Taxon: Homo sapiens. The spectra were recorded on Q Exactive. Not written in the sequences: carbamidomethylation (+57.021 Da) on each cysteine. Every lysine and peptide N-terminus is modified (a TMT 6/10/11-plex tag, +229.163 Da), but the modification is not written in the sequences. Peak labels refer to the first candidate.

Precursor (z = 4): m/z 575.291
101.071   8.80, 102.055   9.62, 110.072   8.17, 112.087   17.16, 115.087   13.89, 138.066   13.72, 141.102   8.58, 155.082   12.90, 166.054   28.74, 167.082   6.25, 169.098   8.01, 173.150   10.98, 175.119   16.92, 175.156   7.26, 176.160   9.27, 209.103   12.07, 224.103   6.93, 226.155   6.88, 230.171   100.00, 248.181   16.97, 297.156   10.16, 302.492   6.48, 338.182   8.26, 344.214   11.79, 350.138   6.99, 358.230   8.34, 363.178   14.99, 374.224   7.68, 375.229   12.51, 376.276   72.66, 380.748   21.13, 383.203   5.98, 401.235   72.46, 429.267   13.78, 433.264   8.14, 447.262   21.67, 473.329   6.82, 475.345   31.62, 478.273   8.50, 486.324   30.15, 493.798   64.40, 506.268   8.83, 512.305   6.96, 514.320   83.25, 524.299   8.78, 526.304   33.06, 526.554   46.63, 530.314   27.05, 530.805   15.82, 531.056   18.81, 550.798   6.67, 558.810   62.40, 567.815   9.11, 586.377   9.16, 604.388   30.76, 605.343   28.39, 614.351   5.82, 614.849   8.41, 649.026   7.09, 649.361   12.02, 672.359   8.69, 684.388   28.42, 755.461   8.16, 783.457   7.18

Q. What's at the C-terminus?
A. Lysine [K].

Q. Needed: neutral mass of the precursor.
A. (m/z − 1.00728) × 4 = 2297.135 Da.

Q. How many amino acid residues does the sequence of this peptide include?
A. Length: 16 residues.

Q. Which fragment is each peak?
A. {"376.276": "y1+ +K", "475.345": "y2+ +V", "604.388": "y3+ +E", "380.748": "y4++ +R", "493.798": "y6++ +PE", "344.214": "b1+ +N", "401.235": "b2+ +G", "514.320": "b3+ +L", "586.377": "y3-H2O+", "605.343": "y9-H3PO4++", "447.262": "b7-H3PO4++", "524.299": "b9-H3PO4++", "486.324": "a3+", "550.798": "precursor-H3PO4++++", "383.203": "int. PER", "102.055": "E immonium", "112.087": "R-NH3 immonium", "230.171": "whole tag"}

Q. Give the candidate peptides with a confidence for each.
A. NGLPGS(ph)RPGS(ph)PEREVK
Estimated confidence: 99%
Alternative assignments: none found

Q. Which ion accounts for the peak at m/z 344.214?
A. The ion at m/z 344.214 is b1+, corresponding to the first residue (N), charge 1+.

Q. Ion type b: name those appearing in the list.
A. b1, b2 and b3.